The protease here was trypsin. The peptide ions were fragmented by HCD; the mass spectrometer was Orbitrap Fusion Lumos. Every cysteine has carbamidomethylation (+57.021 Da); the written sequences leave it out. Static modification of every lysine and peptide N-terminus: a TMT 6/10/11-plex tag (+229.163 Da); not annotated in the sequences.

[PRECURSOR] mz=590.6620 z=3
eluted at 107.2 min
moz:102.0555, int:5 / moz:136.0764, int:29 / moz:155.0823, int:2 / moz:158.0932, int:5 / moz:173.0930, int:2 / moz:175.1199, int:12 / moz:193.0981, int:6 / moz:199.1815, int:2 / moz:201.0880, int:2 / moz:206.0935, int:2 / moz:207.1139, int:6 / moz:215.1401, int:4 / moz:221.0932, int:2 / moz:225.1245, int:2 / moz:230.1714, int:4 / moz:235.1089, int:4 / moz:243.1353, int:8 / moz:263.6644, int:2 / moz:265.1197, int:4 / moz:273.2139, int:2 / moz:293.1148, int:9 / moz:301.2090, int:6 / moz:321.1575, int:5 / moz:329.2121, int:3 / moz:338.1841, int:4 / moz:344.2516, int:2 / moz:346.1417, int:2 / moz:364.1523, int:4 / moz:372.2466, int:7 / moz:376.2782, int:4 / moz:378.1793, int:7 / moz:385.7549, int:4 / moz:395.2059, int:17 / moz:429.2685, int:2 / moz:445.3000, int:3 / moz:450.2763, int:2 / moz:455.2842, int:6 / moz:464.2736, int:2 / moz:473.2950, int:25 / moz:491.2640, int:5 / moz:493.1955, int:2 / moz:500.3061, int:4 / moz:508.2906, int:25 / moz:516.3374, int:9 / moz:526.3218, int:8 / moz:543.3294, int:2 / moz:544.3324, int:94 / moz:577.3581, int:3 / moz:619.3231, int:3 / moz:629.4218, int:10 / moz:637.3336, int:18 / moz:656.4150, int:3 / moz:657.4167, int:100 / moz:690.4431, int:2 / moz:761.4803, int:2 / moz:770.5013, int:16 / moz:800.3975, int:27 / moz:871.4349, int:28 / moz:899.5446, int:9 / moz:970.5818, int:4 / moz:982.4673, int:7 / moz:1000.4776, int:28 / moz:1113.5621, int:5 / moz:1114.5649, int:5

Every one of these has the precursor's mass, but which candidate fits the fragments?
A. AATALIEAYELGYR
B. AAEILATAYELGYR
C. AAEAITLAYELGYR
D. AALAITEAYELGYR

A
Matched b and y ions: 17 for A, 11 for B, 11 for C and 13 for D.

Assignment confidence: 99%
Assigned peaks: {"imm. E": 102.0555, "imm. Y": 136.0764, "internal AT-H2O": 155.0823, "y1-NH3": 158.0932, "internal AT": 173.0930, "y1": 175.1199, "internal GY-CO": 193.0981, "internal EA": 201.0880, "internal AY-CO": 207.1139, "internal IE-CO": 215.1401, "internal GY": 221.0932, "internal IE-H2O": 225.1245, "tag ion": 230.1714, "internal AY": 235.1089, "internal IE": 243.1353, "internal YE-CO": 265.1197, "a1": 273.2139, "internal YE": 293.1148, "b1": 301.2090, "y2-NH3": 321.1575, "y2": 338.1841, "a2": 344.2516, "internal EAY-H2O": 346.1417, "internal EAY": 364.1523, "b2": 372.2466, "y3-NH3": 378.1793, "y3": 395.2059, "a3": 445.3000, "b3-H2O": 455.2842, "b3": 473.2950, "y4-NH3": 491.2640, "internal EAYE": 493.1955, "y4": 508.2906, "a4": 516.3374, "b4-H2O": 526.3218, "b4": 544.3324, "y5-H2O": 619.3231, "a5": 629.4218, "y5": 637.3336, "b5": 657.4167, "b6": 770.5013, "y6": 800.3975, "y7": 871.4349, "b7": 899.5446, "b8": 970.5818, "y8-H2O": 982.4673, "y8": 1000.4776, "y9": 1113.5621, "y9 isotope": 1114.5649}